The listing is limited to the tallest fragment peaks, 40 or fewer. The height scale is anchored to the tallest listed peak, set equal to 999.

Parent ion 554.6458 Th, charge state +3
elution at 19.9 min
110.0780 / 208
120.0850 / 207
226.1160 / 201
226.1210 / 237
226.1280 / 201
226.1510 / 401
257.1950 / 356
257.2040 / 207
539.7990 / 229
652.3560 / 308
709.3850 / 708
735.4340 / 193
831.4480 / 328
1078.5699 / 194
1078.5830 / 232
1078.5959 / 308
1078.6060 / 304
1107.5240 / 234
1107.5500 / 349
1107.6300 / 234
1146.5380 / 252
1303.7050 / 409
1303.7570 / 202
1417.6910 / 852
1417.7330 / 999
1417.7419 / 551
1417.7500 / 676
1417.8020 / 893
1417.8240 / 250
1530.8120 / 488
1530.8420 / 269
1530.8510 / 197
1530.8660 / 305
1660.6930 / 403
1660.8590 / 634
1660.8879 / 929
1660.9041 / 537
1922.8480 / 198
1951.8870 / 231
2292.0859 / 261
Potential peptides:
* DKLKHLVDEPQNLI [90%]
Modifications: none
Chemical formula: C74H124N20O23
Error: +0.5 ppm
Share of listed intensity explained: 21%
Cleavages seen: 5 of 13
Protein: Albumin (ALB, P02769)
Observed mass: 1660.916 Da
Residues whose order the peaks leave open: D1-L6, V7-E9, P10-Q11
Peak identities:
  735.4340 b6
  1078.5830 b9
  539.7990 b9++
  1303.7050 b11
  652.3560 b11++
  1417.7419 b12
  709.3850 b12++
  1530.8420 b13
  226.1210 b2-H2O

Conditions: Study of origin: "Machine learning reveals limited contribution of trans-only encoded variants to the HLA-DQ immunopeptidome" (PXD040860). The sample derives from Homo sapiens. Conditions of this sample: run type: fraction series; strain: IHW09063; material: HLA-homozygous B lymphoblastoid cells; medium: RPMI with 15% fetal bovine serum and sodium pyruvate; extract: HLA-DQ-bound peptides (SPVL3 antibody affinity eluate); fraction: RP-HPLC fraction 21. Measurement was carried out with no protease digestion. The data come from TripleTOF 5600.